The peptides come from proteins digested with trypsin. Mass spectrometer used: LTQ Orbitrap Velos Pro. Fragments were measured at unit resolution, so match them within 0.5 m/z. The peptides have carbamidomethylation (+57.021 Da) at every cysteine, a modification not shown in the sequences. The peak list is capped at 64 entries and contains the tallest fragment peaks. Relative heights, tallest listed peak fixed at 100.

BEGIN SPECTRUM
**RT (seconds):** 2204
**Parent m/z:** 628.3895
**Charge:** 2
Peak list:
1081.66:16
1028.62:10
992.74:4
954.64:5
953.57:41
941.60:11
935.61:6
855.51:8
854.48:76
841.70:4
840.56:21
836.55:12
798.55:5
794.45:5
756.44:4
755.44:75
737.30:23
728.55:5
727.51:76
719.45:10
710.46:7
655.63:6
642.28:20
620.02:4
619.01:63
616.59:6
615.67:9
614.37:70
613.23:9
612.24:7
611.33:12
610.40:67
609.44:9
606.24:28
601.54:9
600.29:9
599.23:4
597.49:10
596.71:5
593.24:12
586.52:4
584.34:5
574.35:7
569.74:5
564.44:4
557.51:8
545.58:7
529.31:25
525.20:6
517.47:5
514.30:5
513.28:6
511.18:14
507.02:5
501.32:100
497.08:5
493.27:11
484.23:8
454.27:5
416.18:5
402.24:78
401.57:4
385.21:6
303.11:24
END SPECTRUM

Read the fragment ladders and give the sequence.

The neutral mass calculated from the precursor m/z 628.3895 and charge 2+ is 1254.764 Da.

y ions, from the C-terminus, starting at water plus a proton (19.018):
y2 303.11: +284.09 = a gap that fits F + H, or H + M(+15.99), or K/Q + R (order open)
y3 402.24: +99.13 = V
y4 501.32: +99.08 = V
y5 614.37: +113.05 = L/I
y6 727.51: +113.14 = L/I
y7 840.56: +113.05 = L/I
y8 941.60: +101.04 = T
y9 1028.62: +87.02 = S
Subtracting the last y ion from MH+: 227.15 = a gap that fits A + R, or K/Q + V, or L/I + N (order open)

b ladder as read from the N-terminus, with a proton (1.007) as the base:
b? 416.18: +415.17 = a stretch of undetermined residues
b? 529.31: +113.13 = L/I
b? 642.28: +112.97 = L/I
b? 755.44: +113.16 = L/I
b? 854.48: +99.04 = V
b? 953.57: +99.09 = V
b? 1081.66: +128.09 = K/Q
Last b ion to MH+ minus water: 156.10 = R

Result: <227.15>STLLLVV(K/Q)R, incomplete where a mass is shown. Mass does not tell L from I, so L stands for either.

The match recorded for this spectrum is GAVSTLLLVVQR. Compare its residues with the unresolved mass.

- GAV: calculated 227.127, observed 227.15
Its calculated mass is 1254.766 Da, and the precursor gives 1254.764.

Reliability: 0.99
Marked peaks:
* 501.32 = y(4)
* 402.24 = y(3)
* 854.48 = b(9)
* 727.51 = y(6)
* 755.44 = b(8)
* 614.37 = y(5)
* 619.01 = precursor-H2O++
* 953.57 = b(10)
* 529.31 = b(6)
* 303.11 = y(2)
* 840.56 = y(7)
* 642.28 = b(7)
* 1081.66 = b(11)
* 511.18 = b(6)-H2O
* 836.55 = b(9)-H2O
* 941.60 = y(8)
* 1028.62 = y(9)
* 855.51 = b(9) M+1
* 484.23 = y(4)-NH3
* 710.46 = y(6)-NH3
* 935.61 = b(10)-H2O
* 385.21 = y(3)-NH3
* 728.55 = y(6) M+1
* 416.18 = b(5)
* 954.64 = b(10) M+1
* 564.44 = y(10)++
* 756.44 = b(8) M+1
* 841.70 = y(7) M+1